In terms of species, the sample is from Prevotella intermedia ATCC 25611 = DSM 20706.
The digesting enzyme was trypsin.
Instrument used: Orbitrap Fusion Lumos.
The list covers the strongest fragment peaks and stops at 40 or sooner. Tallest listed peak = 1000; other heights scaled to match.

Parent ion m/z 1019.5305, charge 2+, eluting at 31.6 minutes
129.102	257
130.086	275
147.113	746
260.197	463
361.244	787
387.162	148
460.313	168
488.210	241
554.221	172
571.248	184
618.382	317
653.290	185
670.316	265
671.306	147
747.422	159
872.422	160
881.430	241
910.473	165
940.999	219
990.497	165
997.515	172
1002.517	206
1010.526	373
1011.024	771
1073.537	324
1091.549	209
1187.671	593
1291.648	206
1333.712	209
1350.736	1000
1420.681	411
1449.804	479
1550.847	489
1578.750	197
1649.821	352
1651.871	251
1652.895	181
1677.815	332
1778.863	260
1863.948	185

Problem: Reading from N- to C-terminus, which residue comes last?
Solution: The residue is lysine (K).

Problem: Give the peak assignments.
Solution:
mz,ion
129.102,y1-H2O
130.086,y1-NH3
147.113,y1
260.197,y2
361.244,y3
387.162,b4
460.313,y4
488.210,b5
571.248,b6-H2O
618.382,y6
670.316,b7-H2O
747.422,y7
881.430,b17-NH3^2
1010.526,prec-H2O^2
1011.024,prec-NH3^2
1187.671,y11
1291.648,b12
1333.712,y12-NH3
1350.736,y12
1420.681,b13
1449.804,y13
1550.847,y14
1578.750,b15
1649.821,a16
1677.815,b16
1778.863,b17

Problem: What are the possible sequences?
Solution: GTNNTTVYGNRIEGTVTIK
Estimated probability: 99%

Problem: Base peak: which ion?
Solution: The ion y12 gives the peak at m/z 1350.736; it corresponds to the last 12 residues (YGNRIEGTVTIK), charge 1+.

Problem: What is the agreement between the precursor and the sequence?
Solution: The calculated value is m/z 1019.5318, and the resulting error is -1.3 ppm.

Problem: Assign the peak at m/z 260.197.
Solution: m/z 260.197: y2, the last 2 residues (IK), charge 1+.